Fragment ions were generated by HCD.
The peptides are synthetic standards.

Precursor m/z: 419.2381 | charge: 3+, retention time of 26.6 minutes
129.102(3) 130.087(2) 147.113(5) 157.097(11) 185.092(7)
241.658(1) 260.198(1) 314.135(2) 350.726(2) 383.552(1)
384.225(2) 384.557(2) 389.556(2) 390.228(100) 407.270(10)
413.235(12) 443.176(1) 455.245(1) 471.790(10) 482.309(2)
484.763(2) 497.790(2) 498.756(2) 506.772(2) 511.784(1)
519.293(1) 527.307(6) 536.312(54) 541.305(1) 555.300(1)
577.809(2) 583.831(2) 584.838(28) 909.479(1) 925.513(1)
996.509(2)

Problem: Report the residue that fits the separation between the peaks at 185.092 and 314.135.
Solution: Observed 129.043, residue mass 129.043, matched to glutamate (E).

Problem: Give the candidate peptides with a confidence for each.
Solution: SPEEIRGGGLLK [very high]

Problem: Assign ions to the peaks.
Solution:
- 390.23: y11+++
- 536.31: y10++
- 584.84: y11++
- 413.24: parent-H2O+++
- 157.10: a2
- 407.27: y8++
- 471.79: y9++
- 185.09: b2
- 527.31: y10-H2O++
- 147.11: y1
- 129.10: y1-H2O
- 996.51: b10
- 130.09: y1-NH3
- 350.73: y7++
- 498.76: b10++
- 314.14: b3
- 443.18: b4
- 260.20: y2
- 555.30: b11++